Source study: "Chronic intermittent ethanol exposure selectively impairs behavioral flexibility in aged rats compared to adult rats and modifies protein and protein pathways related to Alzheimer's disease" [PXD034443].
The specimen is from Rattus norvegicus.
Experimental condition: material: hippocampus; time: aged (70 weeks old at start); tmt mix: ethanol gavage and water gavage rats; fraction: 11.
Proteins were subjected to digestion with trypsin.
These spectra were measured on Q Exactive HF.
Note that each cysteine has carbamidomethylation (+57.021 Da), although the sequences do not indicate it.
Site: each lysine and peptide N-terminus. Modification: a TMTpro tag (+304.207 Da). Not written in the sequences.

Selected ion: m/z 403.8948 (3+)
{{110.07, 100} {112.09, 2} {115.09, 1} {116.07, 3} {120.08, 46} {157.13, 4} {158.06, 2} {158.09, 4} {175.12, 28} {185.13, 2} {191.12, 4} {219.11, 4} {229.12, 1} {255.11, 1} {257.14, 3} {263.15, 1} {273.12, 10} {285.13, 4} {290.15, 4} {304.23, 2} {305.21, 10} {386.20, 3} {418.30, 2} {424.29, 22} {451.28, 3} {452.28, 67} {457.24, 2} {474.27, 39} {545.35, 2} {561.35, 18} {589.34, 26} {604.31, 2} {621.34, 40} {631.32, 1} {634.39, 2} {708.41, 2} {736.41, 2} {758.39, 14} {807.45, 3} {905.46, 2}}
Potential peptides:
* FHFAIDR (confidence 99%)
Bonds covered: 6 of 6 | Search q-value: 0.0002 | Order not shown by the fragments: none
Annotation: 110.07 immonium H | 452.28 b1 | 120.08 immonium F | 621.34 y5 | 474.27 y4 | 175.12 y1 | 589.34 b2 | 424.29 a1 | 561.35 a2 | 758.39 y6 | 273.12 y2-NH3 | 305.21 intact tag | 219.11 int FA | 285.13 int HF | 290.15 y2 | 158.09 y1-NH3 | 157.13 int AI-CO | 191.12 int FA-CO | 257.14 int HF-CO | 807.45 b4 | 386.20 y3-NH3 | 736.41 b3 | 457.24 y4-NH3 | 604.31 y5-NH3 | 112.09 immonium R-NH3 | 708.41 a3 | 185.13 int AI | 229.12 int ID